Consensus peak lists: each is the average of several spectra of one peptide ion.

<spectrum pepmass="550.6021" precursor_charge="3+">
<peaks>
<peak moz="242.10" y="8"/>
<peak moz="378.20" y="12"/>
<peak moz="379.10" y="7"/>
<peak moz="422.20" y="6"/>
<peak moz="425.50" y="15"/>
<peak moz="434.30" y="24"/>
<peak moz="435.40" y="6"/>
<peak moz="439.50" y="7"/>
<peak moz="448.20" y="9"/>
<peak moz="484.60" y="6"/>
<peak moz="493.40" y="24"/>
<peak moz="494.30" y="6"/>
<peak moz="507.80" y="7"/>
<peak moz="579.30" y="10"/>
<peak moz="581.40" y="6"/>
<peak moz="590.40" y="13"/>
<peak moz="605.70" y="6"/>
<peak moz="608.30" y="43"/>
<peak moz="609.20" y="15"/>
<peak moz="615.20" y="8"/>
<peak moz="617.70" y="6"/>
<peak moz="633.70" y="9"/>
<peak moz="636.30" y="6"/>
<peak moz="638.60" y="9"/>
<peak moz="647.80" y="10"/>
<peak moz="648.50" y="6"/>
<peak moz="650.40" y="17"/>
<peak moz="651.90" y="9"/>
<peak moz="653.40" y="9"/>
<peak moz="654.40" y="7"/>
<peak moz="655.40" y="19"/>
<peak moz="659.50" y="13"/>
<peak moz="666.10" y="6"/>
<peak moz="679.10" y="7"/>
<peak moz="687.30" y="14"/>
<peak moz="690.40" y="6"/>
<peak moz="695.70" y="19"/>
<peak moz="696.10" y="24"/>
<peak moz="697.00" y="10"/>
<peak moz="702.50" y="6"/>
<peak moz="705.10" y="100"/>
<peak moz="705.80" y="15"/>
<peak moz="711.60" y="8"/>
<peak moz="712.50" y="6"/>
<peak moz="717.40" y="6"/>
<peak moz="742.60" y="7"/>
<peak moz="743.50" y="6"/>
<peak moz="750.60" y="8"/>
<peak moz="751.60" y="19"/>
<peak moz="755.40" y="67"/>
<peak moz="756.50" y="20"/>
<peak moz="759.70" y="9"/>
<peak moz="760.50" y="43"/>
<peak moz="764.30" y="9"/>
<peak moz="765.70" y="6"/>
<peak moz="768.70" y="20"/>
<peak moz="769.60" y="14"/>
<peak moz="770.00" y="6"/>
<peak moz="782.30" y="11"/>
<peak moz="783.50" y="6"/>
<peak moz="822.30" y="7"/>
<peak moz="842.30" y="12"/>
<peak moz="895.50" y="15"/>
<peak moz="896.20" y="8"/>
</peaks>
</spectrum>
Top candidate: LQNDHSSIFDAFQK (99%)
Monoisotopic mass: 1648.7845 Da
Source protein: Uncharacterized protein C3H1.02c (SPAC3H1.02c, Q10068)
Residues: 730-743
Species: Schizosaccharomyces pombe
Order not fixed by the main ion series: L1-Q2, D4-S7, F9-D10, F12-K14
Peaks accounted for:
242.10,b2
378.20,y6²⁺
422.20,y3
448.20,b8²⁺
493.40,y4
494.30,y4 13C
579.30,b10²⁺
590.40,y10²⁺ or y5-H2O
608.30,y5 or b5
647.80,y11²⁺
705.10,y12²⁺
755.40,y6
756.50,y6 13C
782.30,b7
895.50,b8

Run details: Sample from Schizosaccharomyces pombe. Dissociation method: CID. Fragment masses are of low resolution, good to about 0.5 m/z.